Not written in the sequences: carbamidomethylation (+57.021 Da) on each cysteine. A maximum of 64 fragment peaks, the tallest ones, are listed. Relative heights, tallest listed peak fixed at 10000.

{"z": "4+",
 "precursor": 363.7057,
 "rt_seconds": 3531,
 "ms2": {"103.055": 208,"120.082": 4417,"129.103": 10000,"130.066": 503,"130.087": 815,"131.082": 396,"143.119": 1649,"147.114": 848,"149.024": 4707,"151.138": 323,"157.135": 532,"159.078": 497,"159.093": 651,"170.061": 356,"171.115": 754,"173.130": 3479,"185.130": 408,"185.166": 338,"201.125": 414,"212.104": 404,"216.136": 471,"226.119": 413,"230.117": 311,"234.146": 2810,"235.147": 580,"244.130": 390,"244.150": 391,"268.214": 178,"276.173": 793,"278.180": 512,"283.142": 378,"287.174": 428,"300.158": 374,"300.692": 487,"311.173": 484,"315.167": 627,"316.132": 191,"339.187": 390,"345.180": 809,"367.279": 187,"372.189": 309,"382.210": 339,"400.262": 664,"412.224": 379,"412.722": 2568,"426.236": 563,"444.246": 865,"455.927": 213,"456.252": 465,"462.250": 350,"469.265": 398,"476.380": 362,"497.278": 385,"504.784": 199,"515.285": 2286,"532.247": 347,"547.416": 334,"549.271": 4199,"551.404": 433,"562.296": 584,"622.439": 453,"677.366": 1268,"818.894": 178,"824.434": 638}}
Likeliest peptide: SLKDALFKWESK
Certainty: 99%
Competing matches: none
Modified residues: none; Chemical formula: C68H106N16O19; Mass error: +8.0 ppm; Matched intensity: 70%; Neutral mass: 1450.794 Da; Order not fixed by the main ion series: S1-L2, W9-E10
Annotated peaks: 147.114 y1 | 234.146 y2 | 549.271 y4 | 677.366 y5 | 339.187 y5 2+ | 824.434 y6 | 412.722 y6 2+ | 469.265 y7 2+ | 504.784 y8 2+ | 562.296 y9 2+ | 201.125 b2 | 444.246 b4 | 515.285 b5 | 129.103 y1-H2O | 130.087 y1-NH3 | 216.136 y2-H2O | 345.180 y3-H2O | 532.247 y4-NH3 | 426.236 b4-H2O | 497.278 b5-H2O | 173.130 a2 | 157.135 internal AL-CO | 185.130 internal AL | 244.130 internal KD | 276.173 internal FK | 300.158 internal DAL | 315.167 internal KDA | 316.132 internal WE | 462.250 internal FKW | 120.082 F immonium | 159.093 W immonium

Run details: In terms of species, the sample is from Homo sapiens. Experimental condition: extract: whole proteome; method: triplex SILAC (light/medium/heavy), basic reversed-phase fractionation, Q Exactive; silac mix: light DMSO, medium lenalidomide 1 uM, heavy lenalidomide 10 uM; fraction: 20. Proteolytic enzyme: trypsin. Tandem mass spectra were obtained by HCD.